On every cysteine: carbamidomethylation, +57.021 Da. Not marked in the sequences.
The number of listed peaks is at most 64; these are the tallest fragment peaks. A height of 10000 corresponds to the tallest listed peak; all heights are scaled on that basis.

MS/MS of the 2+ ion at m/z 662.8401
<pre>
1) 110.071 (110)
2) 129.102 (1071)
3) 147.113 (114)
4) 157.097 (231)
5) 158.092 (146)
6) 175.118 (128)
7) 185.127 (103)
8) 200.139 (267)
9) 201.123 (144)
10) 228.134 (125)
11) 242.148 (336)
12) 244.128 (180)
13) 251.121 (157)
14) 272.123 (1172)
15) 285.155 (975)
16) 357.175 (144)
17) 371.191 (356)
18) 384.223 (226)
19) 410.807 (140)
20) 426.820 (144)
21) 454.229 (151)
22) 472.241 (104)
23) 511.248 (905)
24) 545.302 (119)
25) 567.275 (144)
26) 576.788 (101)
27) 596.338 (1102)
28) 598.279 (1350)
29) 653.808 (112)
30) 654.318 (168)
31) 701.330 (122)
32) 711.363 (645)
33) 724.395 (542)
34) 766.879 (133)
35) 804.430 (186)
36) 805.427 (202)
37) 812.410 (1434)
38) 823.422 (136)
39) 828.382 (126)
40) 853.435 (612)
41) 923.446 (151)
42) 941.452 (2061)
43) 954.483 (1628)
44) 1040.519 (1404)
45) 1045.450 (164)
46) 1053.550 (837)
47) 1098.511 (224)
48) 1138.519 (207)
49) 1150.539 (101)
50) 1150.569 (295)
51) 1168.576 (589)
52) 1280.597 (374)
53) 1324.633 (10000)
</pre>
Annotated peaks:
| m/z | ion |
|---|---|
| 185.127 | y1 +R(+10) |
| 242.148 | y2 +G |
| 357.175 | y3 +D |
| 511.248 | y5 +PG |
| 598.279 | y6 +S |
| 711.363 | y7 +I |
| 812.410 | y8 +T |
| 941.452 | y9 +E |
| 1040.519 | y10 +V |
| 1168.576 | y11 +Q |
| 157.097 | b2 +GV |
| 285.155 | b3 +Q |
| 384.223 | b4 +V |
| 923.446 | y9-H2O |
| 1150.569 | y11-H2O |
| 129.102 | a2 |
Match: GVQVETISPGDGR(+10)
Conf.: 0.98
Alternative assignments: nothing close
Modified residues: a heavy SILAC label on R13 | Molecular formula: C48[13C]6H91N13[15N]4O21 | Calculated monoisotopic mass: 1323.6658 Da | Mass error: -0.1 ppm | Explained intensity: 36% | Protein: Peptidyl-prolyl cis-trans isomerase FKBP1A (FKBP1A, P62942) | Location: 2-14 | Order taken from the database: G1-V2, P9-G10

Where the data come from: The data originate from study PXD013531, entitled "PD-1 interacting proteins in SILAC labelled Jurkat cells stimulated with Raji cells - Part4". Sample: Homo sapiens. Conditions of this sample: strain: Jurkat T cells with heavy-labelled Raji B cells; material: PD-1-OST affinity-purified complexes from cell lysate; extract: Strep-Tactin affinity purification. The peptides come from proteins digested with trypsin. The measurements were made on Orbitrap Fusion Lumos. Charge deconvolution was applied to those fragments whose charge was readable.